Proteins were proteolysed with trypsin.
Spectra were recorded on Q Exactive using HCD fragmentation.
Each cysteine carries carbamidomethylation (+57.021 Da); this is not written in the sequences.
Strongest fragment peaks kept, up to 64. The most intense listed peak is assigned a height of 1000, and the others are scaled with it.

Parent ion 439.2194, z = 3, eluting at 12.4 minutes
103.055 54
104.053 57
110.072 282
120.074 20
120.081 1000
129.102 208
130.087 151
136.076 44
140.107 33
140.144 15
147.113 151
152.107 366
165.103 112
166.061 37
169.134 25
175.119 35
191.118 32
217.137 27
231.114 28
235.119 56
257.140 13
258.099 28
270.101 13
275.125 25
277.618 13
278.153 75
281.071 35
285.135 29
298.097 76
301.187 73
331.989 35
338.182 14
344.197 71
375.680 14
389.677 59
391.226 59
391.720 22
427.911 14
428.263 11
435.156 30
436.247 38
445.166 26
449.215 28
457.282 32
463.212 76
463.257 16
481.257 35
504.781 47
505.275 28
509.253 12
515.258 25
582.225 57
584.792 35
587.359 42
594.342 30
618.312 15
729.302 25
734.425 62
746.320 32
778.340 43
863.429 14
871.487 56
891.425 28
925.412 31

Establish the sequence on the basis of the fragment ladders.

The precursor m/z of 439.2194 at charge 3+ translates to a neutral mass of 1314.636 Da.

y series, read from the C-terminus, beginning at water plus a proton (19.018):
y1 147.113: +128.095 = K
y2 278.153: +131.040 = M
y(n) 587.359: +309.206 = an unassigned stretch
y(n) 734.425: +147.066 = F
y(n) 871.487: +137.062 = H
From the end of the y ladder to the whole peptide (MH+): 444.16 = an unassigned stretch

b series, read from the N-terminus, starting from a proton (1.007):
b(n) 445.166: +444.159 = an unassigned stretch
b(n) 582.225: +137.059 = H
b(n) 925.412: +343.187 = an unassigned stretch
How far from the last b ion to MH+ minus water? 372.22 = an unassigned stretch

Between the cleavages of b 925.412 and y 587.359, by the precursor mass: 196.12 = possibly P + V (order not shown)
Between the cleavages of b 925.412 and y 278.153, by the precursor mass: 113.09 = L/I

Reading, N- to C-terminus: [444.159]HF[196.12]LMK (unresolved stretches are given as masses). Each L may be isoleucine.

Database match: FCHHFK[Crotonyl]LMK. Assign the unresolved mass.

444.159 = FC[Carbamidomethyl]H (calculated 444.158)
196.12 = K[Crotonyl] (calculated 196.121)
Whole peptide: calculated 1314.637 Da, measured 1314.636.

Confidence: 99%
Fragment ions: 104.053 [Imm-M]; 110.072 [Imm-H]; 120.081 [Imm-F]; 129.102 [y1-H2O]; 130.087 [y1-NH3]; 147.113 [y1]; 257.140 [internal HF-CO]; 270.101 [internal CH-CO]; 275.125 [internal HH]; 278.153 [y2]; 285.135 [internal HF]; 298.097 [internal CH]; 344.197 [internal FK[Crotonyl]]; 435.156 [internal CHH]; 436.247 [y6++]; 445.166 [b3]; 457.282 [internal FK[Crotonyl]L]; 463.212 [b6++]; 481.257 [internal HFK[Crotonyl]]; 504.781 [y7++]; 582.225 [b4]; 584.792 [y8++]; 587.359 [y4]; 594.342 [internal HFK[Crotonyl]L]; 618.312 [internal HHFK[Crotonyl]]; 734.425 [y5]; 871.487 [y6]; 925.412 [b6]